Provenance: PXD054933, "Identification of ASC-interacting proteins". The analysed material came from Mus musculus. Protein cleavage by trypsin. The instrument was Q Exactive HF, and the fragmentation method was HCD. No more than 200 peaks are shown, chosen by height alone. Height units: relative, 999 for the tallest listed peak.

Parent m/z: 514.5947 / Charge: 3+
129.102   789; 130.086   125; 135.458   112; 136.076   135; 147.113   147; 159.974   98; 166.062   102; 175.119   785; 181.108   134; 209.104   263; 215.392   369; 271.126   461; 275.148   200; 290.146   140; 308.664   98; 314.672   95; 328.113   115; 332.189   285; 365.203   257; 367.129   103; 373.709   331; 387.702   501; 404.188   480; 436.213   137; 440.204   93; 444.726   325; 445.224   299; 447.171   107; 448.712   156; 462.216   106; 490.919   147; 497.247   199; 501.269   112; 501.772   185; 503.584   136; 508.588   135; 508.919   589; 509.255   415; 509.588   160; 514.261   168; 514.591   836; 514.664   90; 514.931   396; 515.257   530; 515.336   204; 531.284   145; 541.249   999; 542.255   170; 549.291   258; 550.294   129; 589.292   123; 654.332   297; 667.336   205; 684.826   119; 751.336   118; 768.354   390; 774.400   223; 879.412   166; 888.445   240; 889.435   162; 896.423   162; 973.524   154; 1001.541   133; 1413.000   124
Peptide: AHRPSPQNLHNDR (99%)
Mods: none
Elemental formula: C63H100N26O20
Theoretical neutral mass: 1540.7607 Da
Share of listed intensity explained: 66%
Backbone bonds with an ion: 11 of 12
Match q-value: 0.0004
Protein: Katanin p60 ATPase-containing subunit A1 (Katna1, Q9WV86)
Residues: 136-148
Labelled peaks:
  175.119 y1
  290.146 y2
  404.188 y3
  541.249 y4
  271.126 y4^2+
  654.332 y5
  896.423 y7
  497.247 y8^2+
  589.292 y10^2+
  667.336 y11^2+
  490.919 y12^3+
  209.104 b2
  365.203 b3
  549.291 b5
  275.148 b5^2+
  774.400 b7
  387.702 b7^2+
  888.445 b8
  444.726 b8^2+
  1001.541 b9
  501.269 b9^2+
  751.336 y6-17
  879.412 y7-17
  440.204 y7-17^2+
  531.284 b5-18
  314.672 b6-18^2+
  436.213 b8-17^2+
  181.108 a2
  508.588 precursor-18^3+
  508.919 precursor-17^3+
  514.591 precursor^3+
  445.224 b8^2+ isotope
  509.255 precursor-17^3+ isotope
  509.588 precursor-17^3+ 2nd isotope
  514.931 precursor^3+ isotope
  542.255 y4 isotope
  550.294 b5 isotope